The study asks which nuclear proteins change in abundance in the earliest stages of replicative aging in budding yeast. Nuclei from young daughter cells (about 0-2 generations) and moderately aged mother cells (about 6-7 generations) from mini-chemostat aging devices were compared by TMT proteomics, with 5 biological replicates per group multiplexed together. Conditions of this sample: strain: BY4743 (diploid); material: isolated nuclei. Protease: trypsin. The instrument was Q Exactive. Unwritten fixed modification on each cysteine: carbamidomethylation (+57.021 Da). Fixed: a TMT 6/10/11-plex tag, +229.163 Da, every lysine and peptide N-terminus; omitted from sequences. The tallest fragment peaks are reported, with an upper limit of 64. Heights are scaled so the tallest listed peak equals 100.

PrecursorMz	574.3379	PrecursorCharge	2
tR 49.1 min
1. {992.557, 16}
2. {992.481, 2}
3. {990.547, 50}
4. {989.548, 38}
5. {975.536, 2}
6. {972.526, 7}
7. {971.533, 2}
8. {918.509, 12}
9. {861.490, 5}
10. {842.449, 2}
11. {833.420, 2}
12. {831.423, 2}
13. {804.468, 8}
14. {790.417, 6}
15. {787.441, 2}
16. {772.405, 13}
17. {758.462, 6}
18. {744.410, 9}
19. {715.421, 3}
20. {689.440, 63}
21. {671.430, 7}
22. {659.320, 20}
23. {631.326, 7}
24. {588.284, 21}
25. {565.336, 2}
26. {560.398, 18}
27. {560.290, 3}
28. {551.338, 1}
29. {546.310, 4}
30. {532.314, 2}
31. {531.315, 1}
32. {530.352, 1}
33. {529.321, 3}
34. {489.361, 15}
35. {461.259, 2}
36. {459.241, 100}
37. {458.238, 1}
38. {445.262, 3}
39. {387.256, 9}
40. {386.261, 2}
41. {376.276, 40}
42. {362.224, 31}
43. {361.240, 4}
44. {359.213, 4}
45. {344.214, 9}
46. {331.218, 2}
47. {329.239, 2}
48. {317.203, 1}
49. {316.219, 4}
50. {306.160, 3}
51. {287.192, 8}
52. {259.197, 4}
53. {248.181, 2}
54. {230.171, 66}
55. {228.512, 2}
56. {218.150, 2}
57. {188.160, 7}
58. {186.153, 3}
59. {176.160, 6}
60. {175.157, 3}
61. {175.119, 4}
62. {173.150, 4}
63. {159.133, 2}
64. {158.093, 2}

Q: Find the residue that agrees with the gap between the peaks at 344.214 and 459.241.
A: The spacing comes out at 115.027. That corresponds to asparagine (N) with deamidation, residue mass 115.027.

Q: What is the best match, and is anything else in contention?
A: GGN[Deamidated]EAIK
Estimated confidence: high, 99%
Not ruled out: none

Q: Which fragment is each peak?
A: 376.276 -> y1, 489.361 -> y2, 560.398 -> y3, 689.440 -> y4, 804.468 -> y5, 861.490 -> y6, 287.192 -> b1, 344.214 -> b2, 459.241 -> b3, 588.284 -> b4, 659.320 -> b5, 772.405 -> b6, 671.430 -> y4-H2O, 787.441 -> y5-NH3, 259.197 -> a1, 316.219 -> a2, 560.290 -> a4, 631.326 -> a5, 744.410 -> a6, 565.336 -> parent-H2O^2, 230.171 -> tag ion

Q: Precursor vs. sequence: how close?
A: The mass error is -3.3 ppm, as the calculated m/z is 574.3398.

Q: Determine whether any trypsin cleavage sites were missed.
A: No missed sites.